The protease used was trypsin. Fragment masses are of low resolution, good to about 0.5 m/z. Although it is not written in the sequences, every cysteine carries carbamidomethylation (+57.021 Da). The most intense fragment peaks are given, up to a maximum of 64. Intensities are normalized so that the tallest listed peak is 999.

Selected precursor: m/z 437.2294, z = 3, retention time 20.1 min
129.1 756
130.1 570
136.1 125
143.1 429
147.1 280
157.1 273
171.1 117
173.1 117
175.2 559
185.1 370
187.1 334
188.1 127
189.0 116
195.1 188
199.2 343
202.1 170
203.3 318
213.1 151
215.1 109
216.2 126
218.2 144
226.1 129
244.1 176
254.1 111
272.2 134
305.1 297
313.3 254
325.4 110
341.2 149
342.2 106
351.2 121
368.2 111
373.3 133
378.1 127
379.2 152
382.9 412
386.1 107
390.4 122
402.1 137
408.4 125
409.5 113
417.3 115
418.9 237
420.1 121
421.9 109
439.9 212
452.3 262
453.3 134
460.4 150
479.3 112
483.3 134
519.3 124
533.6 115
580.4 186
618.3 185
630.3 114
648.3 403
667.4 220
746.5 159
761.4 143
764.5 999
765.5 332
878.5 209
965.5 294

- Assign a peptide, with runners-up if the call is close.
  AATTSNPSKFSAK
Probability correct: 99%

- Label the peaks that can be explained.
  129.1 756 y1-H2O+
130.1 570 none
136.1 125 none
143.1 429 b2+
147.1 280 y1+
157.1 273 none
171.1 117 none
173.1 117 none
175.2 559 none
185.1 370 none
187.1 334 none
188.1 127 none
189.0 116 none
195.1 188 none
199.2 343 none
202.1 170 none
203.3 318 none
213.1 151 none
215.1 109 none
216.2 126 a3+
218.2 144 y2+
226.1 129 b3-H2O+
244.1 176 b3+
254.1 111 none
272.2 134 none
305.1 297 y3+
313.3 254 none
325.4 110 none
341.2 149 none
342.2 106 none
351.2 121 none
368.2 111 none
373.3 133 none
378.1 127 none
379.2 152 none
382.9 412 y7++
386.1 107 none
390.4 122 none
402.1 137 none
408.4 125 none
409.5 113 none
417.3 115 none
418.9 237 none
420.1 121 none
421.9 109 none
439.9 212 y8++
452.3 262 y4+
453.3 134 none
460.4 150 none
479.3 112 none
483.3 134 y9++
519.3 124 none
533.6 115 none
580.4 186 y5+
618.3 185 none
630.3 114 none
648.3 403 none
667.4 220 y6+
746.5 159 none
761.4 143 none
764.5 999 y7+
765.5 332 y7+ M+1
878.5 209 y8+
965.5 294 y9+

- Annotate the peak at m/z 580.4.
  That's y5+ at m/z 580.4, in other words the last 5 residues (KFSAK), charge 1+.

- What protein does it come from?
  Cysteine and glycine-rich protein 3 (Csrp3, P50462), residues 101 to 113.

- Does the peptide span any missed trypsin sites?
  It contains 1, located after K9.

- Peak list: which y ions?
  y1, y2, y3, y4, y5, y6, y7, y8 and y9.